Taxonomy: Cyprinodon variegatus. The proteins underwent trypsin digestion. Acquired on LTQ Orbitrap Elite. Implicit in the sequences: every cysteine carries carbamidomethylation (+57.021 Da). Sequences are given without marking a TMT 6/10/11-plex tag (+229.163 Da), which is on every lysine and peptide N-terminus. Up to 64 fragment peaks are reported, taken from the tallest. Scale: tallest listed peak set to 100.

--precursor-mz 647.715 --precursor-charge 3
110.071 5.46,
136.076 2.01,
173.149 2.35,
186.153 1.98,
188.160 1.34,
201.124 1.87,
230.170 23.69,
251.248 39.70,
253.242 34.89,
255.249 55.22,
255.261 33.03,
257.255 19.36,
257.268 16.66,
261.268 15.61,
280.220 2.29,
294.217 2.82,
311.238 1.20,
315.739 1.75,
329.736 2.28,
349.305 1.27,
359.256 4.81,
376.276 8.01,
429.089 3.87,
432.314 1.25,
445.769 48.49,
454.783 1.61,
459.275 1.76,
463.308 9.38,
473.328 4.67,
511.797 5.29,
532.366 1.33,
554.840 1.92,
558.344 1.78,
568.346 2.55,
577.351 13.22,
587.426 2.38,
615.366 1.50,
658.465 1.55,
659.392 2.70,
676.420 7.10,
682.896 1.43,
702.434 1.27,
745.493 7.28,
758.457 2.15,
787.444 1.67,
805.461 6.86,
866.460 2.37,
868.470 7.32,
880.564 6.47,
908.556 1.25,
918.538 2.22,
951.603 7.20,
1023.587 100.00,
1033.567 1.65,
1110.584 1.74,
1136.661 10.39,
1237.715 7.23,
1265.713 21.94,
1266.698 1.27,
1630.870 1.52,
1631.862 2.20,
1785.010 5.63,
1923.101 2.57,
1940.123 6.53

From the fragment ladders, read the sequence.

The precursor at m/z 647.715, charge 3+, has a neutral mass of 1940.123 Da.

Series: y; read from: C-terminus; start: water plus a proton (19.018):
y1 376.276: +357.258 = K(+229.16)
y2 463.308: +87.032 = S
y3 577.351: +114.043 = N
y4 676.420: +99.069 = V
y5 805.461: +129.041 = E
y6 918.538: +113.077 = L/I
y7 1033.567: +115.029 = D
Going from the last y ion to the whole peptide (MH+): 907.56 = an unresolved gap

b ions: N-terminus first, starting mass one proton (1.007):
b1 587.426: +586.419 = K(+229.16) with the terminal +229.16
b2 658.465: +71.039 = A
b3 745.493: +87.028 = S
b4 908.556: +163.063 = Y
b5 1023.587: +115.031 = D
b6 1136.661: +113.074 = L/I
b7 1265.713: +129.052 = E

The peptide that matches is KASYDIEVNSK, with a calculated mass of 1940.119 Da. The mass differences alone cannot distinguish L from I.

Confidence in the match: confident, 99%
Identified fragments:
y1: 376.276
y2: 463.308
y3: 577.351
y4: 676.420
y5: 805.461
y6: 918.538
y7: 1033.567
b1: 587.426
b1++: 294.217
b2: 658.465
b2++: 329.736
b3: 745.493
b4: 908.556
b4++: 454.783
b5: 1023.587
b6: 1136.661
b7: 1265.713
b8++: 682.896
y4-NH3: 659.392
y5-H2O: 787.444
a4: 880.564
a7: 1237.715
imm. Y: 136.076
intact tag: 230.170